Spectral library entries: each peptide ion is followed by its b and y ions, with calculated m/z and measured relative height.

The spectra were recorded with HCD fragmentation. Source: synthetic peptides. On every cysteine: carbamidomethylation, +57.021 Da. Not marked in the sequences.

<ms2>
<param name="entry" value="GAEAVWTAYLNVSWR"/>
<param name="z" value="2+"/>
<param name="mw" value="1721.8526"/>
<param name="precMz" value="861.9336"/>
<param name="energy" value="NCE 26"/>
<mz_array>1295.653 1109.574 329.146 1008.526 937.489 428.214 661.342 774.426 448.230 614.293 258.108 1394.722 361.198 715.341 786.378 129.066 175.119 547.299 648.330 949.441 1062.526 1275.637 1465.759</mz_array>
<intensity_array>999 699 559 519 509 460 270 240 220 210 130 120 110 110 90 70 70 70 50 50 40 40 20</intensity_array>
<ann>"y10" "y9" "b4" "y8" "y7" "b5" "y5" "y6" "y3" "b6" "b3" "y11" "y2" "b7" "b8" "b2" "y1" "y4" "y10 2+" "b9" "b10" "b12" "y12"</ann>
</ms2>

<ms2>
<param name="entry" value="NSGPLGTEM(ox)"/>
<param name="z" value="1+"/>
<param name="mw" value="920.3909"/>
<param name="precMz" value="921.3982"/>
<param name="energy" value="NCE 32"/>
<mz_array>663.302 720.323 166.053 453.165 295.096 356.156 396.144 202.082 469.241 259.104 526.262 566.249 627.310 756.352 807.355</mz_array>
<intensity_array>999 784 645 430 369 369 369 292 215 200 184 169 169 92 92</intensity_array>
<ann>"y6" "y7" "y1" "y4" "y2" "b4" "y3" "b2" "b5" "b3" "b6" "y5" "b7" "b8" "y8"</ann>
</ms2>

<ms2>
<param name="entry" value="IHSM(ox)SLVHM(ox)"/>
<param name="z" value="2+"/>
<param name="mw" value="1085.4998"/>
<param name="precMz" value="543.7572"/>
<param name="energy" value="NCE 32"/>
<mz_array>251.150 303.112 487.215 836.364 166.053 784.402 685.334 338.182 402.181 461.234 572.250 602.297 749.332 515.265 973.423</mz_array>
<intensity_array>999 589 569 500 270 200 180 150 100 70 70 60 50 40 20</intensity_array>
<ann>"b2" "y2" "y8 2+" "y7" "y1" "b7" "b6" "b3" "y3" "b8 2+" "b5" "y5" "y6" "y4" "y8"</ann>
</ms2>

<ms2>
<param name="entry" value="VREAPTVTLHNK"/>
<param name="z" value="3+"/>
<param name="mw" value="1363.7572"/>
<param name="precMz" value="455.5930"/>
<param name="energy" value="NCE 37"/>
<mz_array>456.257 398.215 654.357 261.156 612.346 385.219 511.299 277.158 711.415 256.177 228.632 753.425 306.677 147.113 327.682 199.611 256.153 553.309 812.462 854.473 193.113 967.557</mz_array>
<intensity_array>999 500 430 330 280 220 150 90 70 60 50 50 40 30 30 20 20 20 20 20 10 10</intensity_array>
<ann>"b4" "y3" "b6" "y2" "y5" "b3" "y4" "b5 2+" "y6" "b2" "b4 2+" "b7" "y5 2+" "y1" "b6 2+" "y3 2+" "y4 2+" "b5" "y7" "b8" "b3 2+" "b9"</ann>
</ms2>

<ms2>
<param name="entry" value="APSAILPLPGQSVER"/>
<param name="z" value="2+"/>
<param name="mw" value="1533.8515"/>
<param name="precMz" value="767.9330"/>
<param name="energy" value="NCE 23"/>
<mz_array>982.532 553.334 440.250 1095.616 772.395 327.166 763.471 548.311 1208.700 256.129 732.414 491.769 169.097 650.387 885.479 1366.769 175.119</mz_array>
<intensity_array>999 619 320 230 170 100 90 60 50 40 40 30 20 20 20 20 10</intensity_array>
<ann>"y9" "b6" "b5" "y10" "y7" "b4" "b8" "y10 2+" "y11" "b3" "y14 2+" "y9 2+" "b2" "b7" "y8" "y13" "y1"</ann>
</ms2>

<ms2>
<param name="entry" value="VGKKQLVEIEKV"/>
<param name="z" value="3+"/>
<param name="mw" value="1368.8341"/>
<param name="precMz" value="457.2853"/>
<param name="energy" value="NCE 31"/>
<mz_array>635.890 617.350 654.430 246.181 327.719 375.224 488.308 377.253 118.086 716.419 157.097 441.774 607.379 541.346 626.885 498.316 562.837 882.541 753.498 829.503 543.332 957.562 285.192 358.713</mz_array>
<intensity_array>999 679 649 480 230 220 210 190 180 180 150 150 120 110 110 100 100 90 80 80 70 70 40 40</intensity_array>
<ann>"y11 2+" "y5" "b6" "y2" "b6 2+" "y3" "y4" "b7 2+" "y1" "y6" "b2" "b8 2+" "y10 2+" "b5" "b11 2+" "b9 2+" "b10 2+" "b8" "b7" "y7" "y9 2+" "y8" "b3" "y6 2+"</ann>
</ms2>

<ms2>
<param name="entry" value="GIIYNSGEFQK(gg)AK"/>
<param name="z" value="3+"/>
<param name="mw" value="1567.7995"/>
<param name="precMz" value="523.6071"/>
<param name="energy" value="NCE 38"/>
<mz_array>1008.511 460.288 735.415 921.479 1122.554 171.113 588.346 218.150 147.113 864.457 284.197 504.759</mz_array>
<intensity_array>999 949 889 639 619 589 470 340 320 230 200 130</intensity_array>
<ann>"y8" "y3" "y5" "y7" "y9" "b2" "y4" "y2" "y1" "y6" "b3" "y8 2+"</ann>
</ms2>

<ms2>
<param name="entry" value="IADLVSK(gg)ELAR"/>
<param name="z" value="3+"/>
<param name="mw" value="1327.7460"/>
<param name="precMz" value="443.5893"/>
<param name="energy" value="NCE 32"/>
<mz_array>817.453 300.155 488.283 916.521 359.240 175.119 730.421 185.128 246.156 409.230 458.764 365.714 413.239 1029.605 515.306 608.338 512.308</mz_array>
<intensity_array>999 470 390 360 190 180 180 160 130 110 90 50 50 50 30 30 20</intensity_array>
<ann>"y6" "b3" "y4" "y7" "y3" "y1" "y5" "b2" "y2" "y6 2+" "y7 2+" "y5 2+" "b4" "y8" "y8 2+" "y10 2+" "b5"</ann>
</ms2>

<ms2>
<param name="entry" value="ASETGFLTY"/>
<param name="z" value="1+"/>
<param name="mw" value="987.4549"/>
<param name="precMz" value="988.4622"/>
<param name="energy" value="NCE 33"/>
<mz_array>283.129 593.257 446.188 159.076 288.119 706.341 182.081 396.213 807.388 543.281</mz_array>
<intensity_array>999 685 557 357 357 185 171 114 114 43</intensity_array>
<ann>"y2" "b6" "b5" "b2" "b3" "b7" "y1" "y3" "b8" "y4"</ann>
</ms2>

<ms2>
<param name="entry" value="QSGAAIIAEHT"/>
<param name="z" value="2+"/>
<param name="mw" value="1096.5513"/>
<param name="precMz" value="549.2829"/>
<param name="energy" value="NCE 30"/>
<mz_array>570.288 457.204 257.124 683.372 754.409 882.468 216.098 386.167 969.500 489.754 120.066 825.446 344.156 273.119 415.194 528.278 342.190</mz_array>
<intensity_array>999 639 619 569 430 310 300 200 160 130 110 110 80 70 60 30 20</intensity_array>
<ann>"y5" "y4" "y2" "y6" "y7" "y9" "b2" "y3" "y10" "b10 2+" "y1" "y8" "b4" "b3" "b5" "b6" "y6 2+"</ann>
</ms2>

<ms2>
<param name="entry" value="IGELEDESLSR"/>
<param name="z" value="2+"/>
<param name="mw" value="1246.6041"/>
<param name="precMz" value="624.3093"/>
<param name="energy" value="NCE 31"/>
<mz_array>835.379 1134.527 300.155 706.337 948.463 171.113 591.310 462.267 1077.506 262.151 413.239 175.119 375.235 474.735 539.257 542.282 657.309 986.468 418.193</mz_array>
<intensity_array>999 859 709 679 649 360 280 230 180 110 80 60 60 50 20 20 20 20 10</intensity_array>
<ann>"y7" "y10" "b3" "y6" "y8" "b2" "y5" "y4" "y9" "y2" "b4" "y1" "y3" "y8 2+" "y9 2+" "b5" "b6" "b9" "y7 2+"</ann>
</ms2>

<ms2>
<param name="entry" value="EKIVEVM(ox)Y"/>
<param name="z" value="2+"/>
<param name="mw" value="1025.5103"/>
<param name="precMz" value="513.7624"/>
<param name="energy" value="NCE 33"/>
<mz_array>329.117 182.081 698.408 599.340 371.229 470.297 258.145 428.185 845.444</mz_array>
<intensity_array>999 929 599 350 330 280 250 190 130</intensity_array>
<ann>"y2" "y1" "b6" "b5" "b3" "b4" "b2" "y3" "b7"</ann>
</ms2>

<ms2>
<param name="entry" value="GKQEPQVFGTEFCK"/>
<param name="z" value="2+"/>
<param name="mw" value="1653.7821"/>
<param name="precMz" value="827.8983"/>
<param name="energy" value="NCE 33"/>
<mz_array>1212.572 888.392 443.225 307.143 741.324 186.124 314.182 454.212 987.460 583.254 1341.614 147.113 684.302 606.790 767.405 1469.673 914.473 1115.519 1348.653</mz_array>
<intensity_array>999 549 450 400 400 350 340 250 200 150 150 120 120 100 60 50 40 40 40</intensity_array>
<ann>"y10" "y7" "b4" "y2" "y6" "b2" "b3" "y3" "y8" "y4" "y11" "y1" "y5" "y10 2+" "b7" "y12" "b8" "y9" "b12"</ann>
</ms2>

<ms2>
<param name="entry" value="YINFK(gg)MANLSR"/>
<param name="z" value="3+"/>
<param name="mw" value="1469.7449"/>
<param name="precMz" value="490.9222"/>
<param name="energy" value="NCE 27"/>
<mz_array>691.356 560.315 489.278 597.806 540.785 277.155 933.493 467.250 262.151 375.235 391.198 654.348 780.404 175.119 538.266 390.706 911.444 346.181 188.121 1080.562</mz_array>
<intensity_array>999 929 819 709 589 360 300 290 280 280 250 150 100 80 80 50 40 30 20 20</intensity_array>
<ann>"y6" "y5" "y4" "y9 2+" "y8 2+" "b2" "y7" "y7 2+" "y2" "y3" "b3" "y10 2+" "b5" "y1" "b4" "b5 2+" "b6" "y6 2+" "y3 2+" "y8"</ann>
</ms2>